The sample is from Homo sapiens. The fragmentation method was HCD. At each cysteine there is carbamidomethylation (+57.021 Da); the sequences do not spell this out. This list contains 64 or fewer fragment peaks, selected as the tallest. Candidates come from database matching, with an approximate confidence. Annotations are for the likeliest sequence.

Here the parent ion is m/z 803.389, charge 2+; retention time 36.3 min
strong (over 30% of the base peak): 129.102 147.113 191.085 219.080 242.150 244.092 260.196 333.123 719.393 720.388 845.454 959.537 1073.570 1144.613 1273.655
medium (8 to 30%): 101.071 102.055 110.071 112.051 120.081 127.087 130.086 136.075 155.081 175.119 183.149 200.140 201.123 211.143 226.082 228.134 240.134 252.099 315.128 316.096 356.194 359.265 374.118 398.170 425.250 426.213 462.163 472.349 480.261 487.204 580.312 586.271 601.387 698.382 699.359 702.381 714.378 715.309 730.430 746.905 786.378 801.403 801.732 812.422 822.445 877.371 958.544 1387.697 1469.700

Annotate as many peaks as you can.
147.113 is y1 | 260.196 is y2 | 359.265 is y3 | 472.349 is y4 | 601.387 is y5 | 730.430 is y6 | 845.454 is y7 | 958.544 is y8 | 1073.570 is y9 | 1144.613 is y10 | 1273.655 is y11 | 1387.697 is y12 | 219.080 is b2 | 333.123 is b3 | 462.163 is b4 | 129.102 is y1-H2O | 130.086 is y1-NH3 | 155.081 is b2-CH4SO | 316.096 is b3-NH3 | 398.170 is b4-CH4SO | 191.085 is a2 | 226.082 is NE-H2O internal | 244.092 is NE internal | 315.128 is ANE internal | 374.118 is DEE internal | 487.204 is LDEE internal | 102.055 is imm(E)

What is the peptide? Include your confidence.
M[+15.9949]ANEADLDEELVIK 0.99